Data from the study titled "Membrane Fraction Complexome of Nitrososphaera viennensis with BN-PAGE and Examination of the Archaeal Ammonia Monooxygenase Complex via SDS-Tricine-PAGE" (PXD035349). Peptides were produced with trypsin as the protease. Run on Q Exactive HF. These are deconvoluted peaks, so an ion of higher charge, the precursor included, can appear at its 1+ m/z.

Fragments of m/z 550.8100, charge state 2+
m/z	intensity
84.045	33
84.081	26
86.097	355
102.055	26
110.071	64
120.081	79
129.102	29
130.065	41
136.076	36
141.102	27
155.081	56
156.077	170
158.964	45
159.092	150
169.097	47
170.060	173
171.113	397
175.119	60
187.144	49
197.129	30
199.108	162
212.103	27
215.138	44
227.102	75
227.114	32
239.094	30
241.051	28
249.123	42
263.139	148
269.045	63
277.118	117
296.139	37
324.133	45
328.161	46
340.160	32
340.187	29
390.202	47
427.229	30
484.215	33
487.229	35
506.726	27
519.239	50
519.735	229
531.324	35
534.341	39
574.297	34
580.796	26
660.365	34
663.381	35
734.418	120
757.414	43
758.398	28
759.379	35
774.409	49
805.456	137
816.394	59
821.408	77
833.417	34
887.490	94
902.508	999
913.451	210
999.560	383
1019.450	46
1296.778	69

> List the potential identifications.
TPPAAELFVR (confidence 99%)

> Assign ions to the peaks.
84.045 [immonium E-18], 86.097 [immonium L/I], 102.055 [immonium E], 120.081 [immonium F], 141.102 [internal PA-28], 169.097 [internal PA], 171.113 [a2], 175.119 [y1], 199.108 [b2], 390.202 [internal ELF], 534.341 [y4], 663.381 [y5], 734.418 [y6], 805.456 [y7], 902.508 [y8], 999.560 [y9]